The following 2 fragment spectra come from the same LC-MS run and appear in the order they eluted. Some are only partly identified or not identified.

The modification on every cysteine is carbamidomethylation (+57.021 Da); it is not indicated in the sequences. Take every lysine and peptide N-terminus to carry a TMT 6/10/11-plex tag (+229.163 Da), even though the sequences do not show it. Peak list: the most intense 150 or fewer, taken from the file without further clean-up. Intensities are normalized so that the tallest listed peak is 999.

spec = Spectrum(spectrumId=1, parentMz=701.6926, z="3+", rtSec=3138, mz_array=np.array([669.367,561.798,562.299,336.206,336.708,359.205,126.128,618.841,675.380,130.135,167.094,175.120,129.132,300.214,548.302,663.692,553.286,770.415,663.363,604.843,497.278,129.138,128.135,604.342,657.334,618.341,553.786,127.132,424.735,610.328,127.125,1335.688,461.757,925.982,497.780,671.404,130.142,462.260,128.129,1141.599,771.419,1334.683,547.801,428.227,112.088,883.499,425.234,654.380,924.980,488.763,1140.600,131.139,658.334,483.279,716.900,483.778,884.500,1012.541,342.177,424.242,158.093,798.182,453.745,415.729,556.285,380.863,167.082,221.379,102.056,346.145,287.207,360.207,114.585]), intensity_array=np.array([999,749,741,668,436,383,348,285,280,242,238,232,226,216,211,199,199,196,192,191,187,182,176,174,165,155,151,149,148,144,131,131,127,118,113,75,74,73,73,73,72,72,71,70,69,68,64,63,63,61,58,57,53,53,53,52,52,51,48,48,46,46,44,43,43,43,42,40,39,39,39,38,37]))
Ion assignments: nothing assigned
Best match: unassigned

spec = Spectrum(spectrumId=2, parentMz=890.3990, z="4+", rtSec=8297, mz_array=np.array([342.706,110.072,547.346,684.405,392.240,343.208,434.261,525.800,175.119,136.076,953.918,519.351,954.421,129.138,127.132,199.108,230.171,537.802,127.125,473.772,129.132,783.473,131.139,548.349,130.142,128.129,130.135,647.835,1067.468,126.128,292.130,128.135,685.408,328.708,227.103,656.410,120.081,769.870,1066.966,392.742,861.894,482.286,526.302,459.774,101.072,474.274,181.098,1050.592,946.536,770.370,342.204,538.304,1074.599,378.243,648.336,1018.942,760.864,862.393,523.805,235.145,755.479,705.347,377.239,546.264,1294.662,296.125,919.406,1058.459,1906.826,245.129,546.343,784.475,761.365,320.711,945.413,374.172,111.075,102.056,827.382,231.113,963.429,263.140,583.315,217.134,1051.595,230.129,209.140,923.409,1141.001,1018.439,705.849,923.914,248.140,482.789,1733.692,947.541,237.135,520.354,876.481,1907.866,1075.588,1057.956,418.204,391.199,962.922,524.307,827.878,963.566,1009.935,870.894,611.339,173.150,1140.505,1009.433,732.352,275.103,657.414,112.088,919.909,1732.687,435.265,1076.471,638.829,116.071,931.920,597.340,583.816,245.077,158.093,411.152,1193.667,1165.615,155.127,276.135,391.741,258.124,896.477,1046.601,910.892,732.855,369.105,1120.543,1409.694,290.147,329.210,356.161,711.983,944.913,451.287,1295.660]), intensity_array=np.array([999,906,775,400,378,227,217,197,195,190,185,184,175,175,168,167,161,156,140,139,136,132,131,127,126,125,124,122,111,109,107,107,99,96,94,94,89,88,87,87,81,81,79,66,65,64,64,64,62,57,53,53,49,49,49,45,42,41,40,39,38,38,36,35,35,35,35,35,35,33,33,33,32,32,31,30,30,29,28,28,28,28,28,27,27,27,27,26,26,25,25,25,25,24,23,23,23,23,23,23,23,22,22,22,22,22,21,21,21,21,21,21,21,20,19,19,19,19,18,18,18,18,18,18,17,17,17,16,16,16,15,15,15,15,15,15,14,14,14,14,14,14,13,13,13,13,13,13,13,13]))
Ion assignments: nothing assigned
Best match: no peptide assigned

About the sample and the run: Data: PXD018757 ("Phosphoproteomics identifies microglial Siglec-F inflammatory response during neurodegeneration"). Species sampled: Mus musculus. Sample details: method: TMT labelled, phosphopeptide enrichment, LC-MS/MS. The digesting enzyme was trypsin. Which fragmentation method? HCD.